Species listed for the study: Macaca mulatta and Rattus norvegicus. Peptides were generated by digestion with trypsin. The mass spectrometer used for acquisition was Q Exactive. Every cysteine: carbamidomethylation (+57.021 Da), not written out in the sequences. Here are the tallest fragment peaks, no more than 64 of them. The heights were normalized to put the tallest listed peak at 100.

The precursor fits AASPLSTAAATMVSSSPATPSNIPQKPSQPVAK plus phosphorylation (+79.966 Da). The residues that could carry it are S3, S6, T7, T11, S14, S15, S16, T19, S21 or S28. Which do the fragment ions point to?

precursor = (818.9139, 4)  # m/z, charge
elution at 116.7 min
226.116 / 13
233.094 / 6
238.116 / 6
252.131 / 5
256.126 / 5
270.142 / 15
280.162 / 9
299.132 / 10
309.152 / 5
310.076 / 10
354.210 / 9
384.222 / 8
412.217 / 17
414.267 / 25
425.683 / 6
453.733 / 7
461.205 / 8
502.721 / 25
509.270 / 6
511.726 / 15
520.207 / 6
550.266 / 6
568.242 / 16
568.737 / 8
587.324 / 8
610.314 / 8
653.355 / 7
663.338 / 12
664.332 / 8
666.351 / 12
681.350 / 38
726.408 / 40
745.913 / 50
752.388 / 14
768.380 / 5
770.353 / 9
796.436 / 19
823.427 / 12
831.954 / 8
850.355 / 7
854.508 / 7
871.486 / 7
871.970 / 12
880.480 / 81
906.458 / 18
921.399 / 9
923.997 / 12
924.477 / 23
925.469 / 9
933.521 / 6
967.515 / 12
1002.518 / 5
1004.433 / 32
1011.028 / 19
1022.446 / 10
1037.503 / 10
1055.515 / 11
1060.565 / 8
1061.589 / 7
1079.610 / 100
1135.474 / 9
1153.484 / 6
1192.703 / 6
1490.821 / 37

A fit to b3 at 310.076 and b5 at 520.207 is obtained with S3 and not with S6. Placement on S3 fits b3 at 310.076 and b5 at 520.207; placement on T7 does not. Looking at b3 at 310.076, b9 at 850.355 and b10 at 921.399, the match is with S3, not with T11. Localized to S3: AAS(ph)PLSTAAATMVSSSPATPSNIPQKPSQPVAK.

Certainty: 0.95
Peak labels: y10 1079.61; y17++ 880.48; y14++ 745.91; y7 726.41; b8-H3PO4 681.35; y14 1490.82; b11-H2O 1004.43; y4 414.27; b11-H3PO4 924.48; y20++ 1011.03; y15++ 796.44; PSNI internal 412.22; PAT internal 270.14; b9-H3PO4 752.39; PQ internal 226.12; PQKPSQ internal 666.35; y18++ 924.00; b10-H3PO4 823.43; y19++ 967.52; y17-NH3++ 871.97; b12-H3PO4 1055.52; b3 310.08; PSN internal 299.13; b11 1022.45; b12-H2O 1135.47; PQK internal 354.21; b10 921.40; b7-H3PO4 610.31; y16++ 831.95; y17+++ 587.32; y21++ 1060.57; y8 854.51; b9 850.36; b5 520.21; y11 1192.70; b6-H3PO4 509.27; b12 1153.48; TM internal 233.09; SPA-H2O internal 238.12; y20-NH3++ 1002.52; SPA internal 256.13; b4-H3PO4 309.15; PAT-H2O internal 252.13